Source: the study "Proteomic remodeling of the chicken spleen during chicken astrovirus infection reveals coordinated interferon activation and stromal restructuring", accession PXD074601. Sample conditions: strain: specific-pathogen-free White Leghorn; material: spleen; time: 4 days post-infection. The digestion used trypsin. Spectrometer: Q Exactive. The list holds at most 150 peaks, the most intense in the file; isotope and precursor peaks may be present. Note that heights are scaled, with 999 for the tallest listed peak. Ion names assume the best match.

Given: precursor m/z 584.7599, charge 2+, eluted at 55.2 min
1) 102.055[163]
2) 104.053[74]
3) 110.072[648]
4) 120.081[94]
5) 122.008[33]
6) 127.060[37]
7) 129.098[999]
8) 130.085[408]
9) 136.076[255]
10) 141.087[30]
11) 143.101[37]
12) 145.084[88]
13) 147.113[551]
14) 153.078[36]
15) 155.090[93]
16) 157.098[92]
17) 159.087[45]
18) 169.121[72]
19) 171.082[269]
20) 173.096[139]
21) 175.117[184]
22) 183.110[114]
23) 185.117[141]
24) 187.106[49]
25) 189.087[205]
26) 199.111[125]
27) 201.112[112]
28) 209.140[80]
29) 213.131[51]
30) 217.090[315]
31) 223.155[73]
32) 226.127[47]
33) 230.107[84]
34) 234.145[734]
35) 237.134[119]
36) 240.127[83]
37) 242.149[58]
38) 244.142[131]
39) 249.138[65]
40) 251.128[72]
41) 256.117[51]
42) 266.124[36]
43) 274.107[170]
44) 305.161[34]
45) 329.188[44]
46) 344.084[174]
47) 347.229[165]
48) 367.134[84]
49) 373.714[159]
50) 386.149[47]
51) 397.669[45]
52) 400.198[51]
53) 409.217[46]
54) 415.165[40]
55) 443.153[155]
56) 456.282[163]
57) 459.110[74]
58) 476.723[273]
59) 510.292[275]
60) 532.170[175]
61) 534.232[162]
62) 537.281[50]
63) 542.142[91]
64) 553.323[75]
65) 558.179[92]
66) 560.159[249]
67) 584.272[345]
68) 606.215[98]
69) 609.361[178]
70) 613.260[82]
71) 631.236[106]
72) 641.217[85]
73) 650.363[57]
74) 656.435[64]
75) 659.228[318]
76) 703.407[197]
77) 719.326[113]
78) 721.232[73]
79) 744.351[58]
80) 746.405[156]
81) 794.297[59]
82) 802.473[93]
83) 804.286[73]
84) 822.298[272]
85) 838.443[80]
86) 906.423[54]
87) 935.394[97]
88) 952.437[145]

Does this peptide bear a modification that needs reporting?
Yes, the following: methylthio (MMTS) blocking on C4.

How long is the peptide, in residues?
Number of residues: 10.

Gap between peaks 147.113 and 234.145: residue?
The spacing comes out at 87.032. That corresponds to serine (S), residue mass 87.032.

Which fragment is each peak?
- H immonium, 110.072
- y1-NH3+, 130.085
- Y immonium, 136.076
- y1+, 147.113
- a2+, 189.087
- internal HV-CO, 209.140
- y2+, 234.145
- internal HV, 237.134
- b3+, 274.107
- internal GC(mmts)H, 344.084
- y3+, 347.229
- y6++, 373.714
- internal HVY, 400.198
- internal GC(mmts)HV, 443.153
- internal DGC(mmts)H, 459.110
- y8++, 476.723
- y4+, 510.292
- y9++, 534.232
- b5+, 560.159
- y5+, 609.361
- a6+, 631.236
- b6-H2O+, 641.217
- b6+, 659.228
- a7+, 794.297
- b7-H2O+, 804.286
- b7+, 822.298
- y8+, 952.437

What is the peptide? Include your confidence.
TDGC(mmts)HVYLSK
Estimated probability: 0.99

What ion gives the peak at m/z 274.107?
Identity of m/z 274.107: b3+ - the first 3 residues (TDG), charge 1+.

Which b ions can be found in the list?
b3, b5, b6 and b7.